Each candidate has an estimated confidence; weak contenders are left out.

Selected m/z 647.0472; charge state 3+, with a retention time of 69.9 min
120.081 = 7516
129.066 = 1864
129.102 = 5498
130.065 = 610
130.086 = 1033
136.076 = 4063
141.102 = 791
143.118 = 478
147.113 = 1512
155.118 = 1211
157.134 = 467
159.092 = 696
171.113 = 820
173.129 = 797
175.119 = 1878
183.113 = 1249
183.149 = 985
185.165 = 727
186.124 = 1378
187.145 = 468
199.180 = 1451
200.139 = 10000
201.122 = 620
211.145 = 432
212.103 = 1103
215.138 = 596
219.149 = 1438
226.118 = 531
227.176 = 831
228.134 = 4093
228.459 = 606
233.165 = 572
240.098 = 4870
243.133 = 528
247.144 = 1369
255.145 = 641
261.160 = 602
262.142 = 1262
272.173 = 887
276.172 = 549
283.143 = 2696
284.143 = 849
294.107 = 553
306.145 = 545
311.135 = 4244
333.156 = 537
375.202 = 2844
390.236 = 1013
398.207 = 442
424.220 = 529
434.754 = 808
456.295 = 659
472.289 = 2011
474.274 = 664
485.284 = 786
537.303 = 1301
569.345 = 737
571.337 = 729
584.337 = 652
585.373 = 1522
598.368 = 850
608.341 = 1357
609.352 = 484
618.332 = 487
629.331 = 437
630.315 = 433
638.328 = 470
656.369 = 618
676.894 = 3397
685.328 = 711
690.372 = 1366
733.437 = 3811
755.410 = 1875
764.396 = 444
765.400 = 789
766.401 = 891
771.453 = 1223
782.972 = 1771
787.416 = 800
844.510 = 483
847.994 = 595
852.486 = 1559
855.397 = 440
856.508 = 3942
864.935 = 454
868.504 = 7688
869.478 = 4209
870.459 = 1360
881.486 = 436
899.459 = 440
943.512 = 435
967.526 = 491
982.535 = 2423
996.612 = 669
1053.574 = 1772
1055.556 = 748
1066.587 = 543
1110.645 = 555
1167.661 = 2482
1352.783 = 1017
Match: NIFVIGKGNKPWISLPR (99%)
Modifications: none
Molecular formula: C92H147N25O21
Explained intensity: 50%
Bonds covered: 12 of 16
Protein: Small ribosomal subunit protein eS4, X isoform (RPS4X, P62701)
Position in protein: 224-240
Precursor neutral mass: 1938.120 Da
Peptide ends: one end was not made by the enzyme
Order taken from the database: N1-I2, G6-K7, N9-K10, S14-L15
Ion assignments: [(120.081, "immonium F"), (143.118, "int IG-CO"), (159.092, "immonium W"), (171.113, "int IG"), (173.129, "int IS-CO"), (175.119, "y1"), (183.113, "int IS-H2O"), (183.149, "int LP-CO"), (186.124, "int GK"), (200.139, "a2"), (201.122, "int IS"), (211.145, "int LP"), (219.149, "int FV-CO"), (228.134, "b2"), (233.165, "int IF-CO"), (247.144, "int FV"), (255.145, "y2-NH3"), (261.160, "int IF"), (272.173, "y2"), (375.202, "b3"), (434.754, "y7²⁺"), (472.289, "y4"), (474.274, "b4"), (569.345, "b5-H2O"), (571.337, "y15³⁺"), (584.337, "y10²⁺"), (585.373, "y5"), (676.894, "y12²⁺"), (733.437, "y13²⁺"), (771.453, "y6"), (782.972, "y14²⁺"), (847.994, "y15-NH3²⁺"), (856.508, "y15²⁺"), (868.504, "y7"), (1110.645, "y9"), (1167.661, "y10"), (1352.783, "y12")]

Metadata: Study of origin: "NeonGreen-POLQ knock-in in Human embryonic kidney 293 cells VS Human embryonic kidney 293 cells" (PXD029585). Sample origin: Homo sapiens. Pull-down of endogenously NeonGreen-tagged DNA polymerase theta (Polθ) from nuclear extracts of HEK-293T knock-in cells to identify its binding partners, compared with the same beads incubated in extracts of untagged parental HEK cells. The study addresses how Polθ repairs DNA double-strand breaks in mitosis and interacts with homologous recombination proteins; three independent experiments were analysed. Nuclear extracts (5 mg) immunoprecipitated with mNeonGreen-Trap magnetic agarose beads, on-bead trypsin/LysC digestion, C18 StageTip desalting; label-free nanoLC-MS/MS on Orbitrap Exploris 480. Recorded for this sample: strain: HEK-293T; material: nuclear extract; extract: mNeonGreen-Trap immunoprecipitation. Protease: trypsin. Instrument and fragmentation method: Orbitrap Exploris 480, HCD.